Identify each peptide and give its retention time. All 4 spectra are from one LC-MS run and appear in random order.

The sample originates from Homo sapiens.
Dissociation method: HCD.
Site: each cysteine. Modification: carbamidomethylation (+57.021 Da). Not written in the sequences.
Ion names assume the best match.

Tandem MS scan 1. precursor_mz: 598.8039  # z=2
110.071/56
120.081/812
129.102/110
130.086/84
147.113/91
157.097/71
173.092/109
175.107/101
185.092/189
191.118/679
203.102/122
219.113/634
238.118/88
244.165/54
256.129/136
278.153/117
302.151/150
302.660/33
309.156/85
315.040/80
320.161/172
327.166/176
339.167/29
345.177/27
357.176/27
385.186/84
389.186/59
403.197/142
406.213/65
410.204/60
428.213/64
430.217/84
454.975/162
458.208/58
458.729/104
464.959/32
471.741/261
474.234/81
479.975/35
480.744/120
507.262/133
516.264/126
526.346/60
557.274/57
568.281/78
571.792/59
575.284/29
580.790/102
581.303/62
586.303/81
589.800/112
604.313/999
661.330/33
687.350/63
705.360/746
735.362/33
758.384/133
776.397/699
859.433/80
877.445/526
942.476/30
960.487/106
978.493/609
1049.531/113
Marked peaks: 120.081 is immonium F | 129.102 is y_1-H2O+ | 130.086 is y_1-NH3+ | 147.113 is y_1+ | 173.092 is int(AT) | 175.107 is int(TT-CO) | 185.092 is int(TT-H2O) | 191.118 is a_2+ | 203.102 is int(TT) | 219.113 is b_2+ | 278.153 is y_2+ | 302.151 is b_3-H2O+ | 302.660 is y_5++ | 309.156 is int(PTQ-H2O) | 320.161 is b_3+ | 327.166 is int(PTQ) | 345.177 is int(ATTA) | 389.186 is y_3-NH3+ | 403.197 is b_4-H2O+ | 406.213 is y_3+ | 428.213 is int(TPTQ) | 430.217 is y_8-H2O++ | 458.208 is int(PTQM) | 474.234 is b_5-H2O+ | 480.744 is y_9-H2O++ | 507.262 is y_4+ | 516.264 is y_10-H2O++ | 575.284 is b_6-H2O+ | 586.303 is y_5-H2O+ | 589.800 is precursor-H2O++ | 604.313 is y_5+ | 687.350 is y_6-H2O+ | 705.360 is y_6+ | 758.384 is y_7-H2O+ | 776.397 is y_7+ | 859.433 is y_8-H2O+ | 877.445 is y_8+ | 960.487 is y_9-H2O+ | 978.493 is y_9+ | 1049.531 is y_10+
Best match: FATTATPTQMK
Reliability: secure
tR = 29.6 min

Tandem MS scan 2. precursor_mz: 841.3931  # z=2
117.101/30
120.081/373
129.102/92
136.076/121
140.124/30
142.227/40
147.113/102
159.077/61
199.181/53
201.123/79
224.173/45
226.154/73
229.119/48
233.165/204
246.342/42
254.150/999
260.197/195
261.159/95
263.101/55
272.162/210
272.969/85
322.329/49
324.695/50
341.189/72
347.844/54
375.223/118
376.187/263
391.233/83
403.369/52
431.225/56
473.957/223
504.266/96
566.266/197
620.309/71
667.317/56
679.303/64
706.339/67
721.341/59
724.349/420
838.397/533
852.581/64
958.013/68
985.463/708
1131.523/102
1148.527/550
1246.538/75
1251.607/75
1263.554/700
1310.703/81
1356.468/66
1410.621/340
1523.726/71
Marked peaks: 120.081 is immonium F | 129.102 is y_1-H2O+ | 136.076 is immonium Y | 147.113 is y_1+ | 159.077 is b_2+ | 201.123 is int(DL-CO) | 229.119 is int(DL) | 233.165 is int(LF-CO) | 254.150 is b_3-H2O+ | 260.197 is y_2+ | 261.159 is int(LF) | 263.101 is int(FD) | 272.162 is b_3+ | 375.223 is y_3+ | 376.187 is int(LFD) | 504.266 is y_4+ | 679.303 is b_6-H2O+ | 706.339 is y_6-H2O+ | 724.349 is y_6+ | 838.397 is y_7+ | 985.463 is y_8+ | 1148.527 is y_9+ | 1246.538 is y_10-NH3+ | 1263.554 is y_10+ | 1410.621 is y_11+
Best match: GTLFDYFNGYEDLK
Reliability: secure
tR = 56.2 min

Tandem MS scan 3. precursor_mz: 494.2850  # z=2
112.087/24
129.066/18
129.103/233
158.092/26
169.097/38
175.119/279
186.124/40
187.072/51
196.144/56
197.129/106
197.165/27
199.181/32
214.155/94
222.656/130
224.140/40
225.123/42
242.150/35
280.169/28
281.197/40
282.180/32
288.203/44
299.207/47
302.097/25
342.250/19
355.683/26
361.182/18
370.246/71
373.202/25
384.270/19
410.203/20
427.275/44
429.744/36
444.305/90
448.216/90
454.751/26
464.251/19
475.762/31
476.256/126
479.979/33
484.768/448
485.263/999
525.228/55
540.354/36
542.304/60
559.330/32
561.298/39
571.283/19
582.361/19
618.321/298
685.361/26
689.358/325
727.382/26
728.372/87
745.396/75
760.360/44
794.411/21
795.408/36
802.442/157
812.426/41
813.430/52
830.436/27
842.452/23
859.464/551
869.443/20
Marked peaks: 112.087 is immonium R-NH3 | 158.092 is y_1-NH3+ | 169.097 is b_2-NH3+ | 175.119 is y_1+ | 186.124 is b_2+ | 242.150 is int(GLA) | 281.197 is b_3-H2O+ | 282.180 is b_3-NH3+ | 299.207 is b_3+ | 342.250 is a_4+ | 361.182 is y_3+ | 370.246 is b_4+ | 448.216 is y_4+ | 540.354 is b_6+ | 561.298 is y_5+ | 618.321 is y_6+ | 689.358 is y_7+ | 802.442 is y_8+ | 859.464 is y_9+
Best match: KGLAGISGER
Reliability: secure
tR = 25.8 min

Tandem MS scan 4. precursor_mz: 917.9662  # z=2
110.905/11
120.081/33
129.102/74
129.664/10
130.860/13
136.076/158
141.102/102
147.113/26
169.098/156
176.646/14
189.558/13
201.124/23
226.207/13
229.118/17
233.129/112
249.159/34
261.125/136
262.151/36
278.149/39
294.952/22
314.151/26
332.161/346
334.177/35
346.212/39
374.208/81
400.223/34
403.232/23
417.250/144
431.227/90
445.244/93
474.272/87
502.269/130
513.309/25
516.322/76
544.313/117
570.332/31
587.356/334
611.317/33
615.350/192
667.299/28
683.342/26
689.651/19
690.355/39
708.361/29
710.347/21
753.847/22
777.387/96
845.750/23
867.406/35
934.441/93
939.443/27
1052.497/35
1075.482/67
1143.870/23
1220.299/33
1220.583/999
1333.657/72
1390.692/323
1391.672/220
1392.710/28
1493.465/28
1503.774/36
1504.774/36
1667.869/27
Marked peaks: 120.081 is immonium F | 129.102 is y_1-H2O+ | 136.076 is immonium Y | 141.102 is a_2+ | 147.113 is y_1+ | 169.098 is b_2+ | 201.124 is int(SL) | 233.129 is int(PY-CO) | 261.125 is int(PY) | 314.151 is b_3-H2O+ | 332.161 is b_3+ | 334.177 is int(YIG) | 374.208 is int(PYI) | 417.250 is a_4+ | 431.227 is int(PYIG) | 445.244 is b_4+ | 474.272 is a_5+ | 502.269 is b_5+ | 544.313 is int(PYIGL) | 587.356 is a_6+ | 615.350 is b_6+ | 667.299 is y_5+ | 867.406 is y_7+ | 1052.497 is y_9+ | 1220.583 is y_11+ | 1333.657 is y_12+ | 1390.692 is y_13+ | 1503.774 is y_14+ | 1504.774 is y_14+ isotope
Best match: APYIGLPANASLEEFDK
Reliability: secure
tR = 49.8 min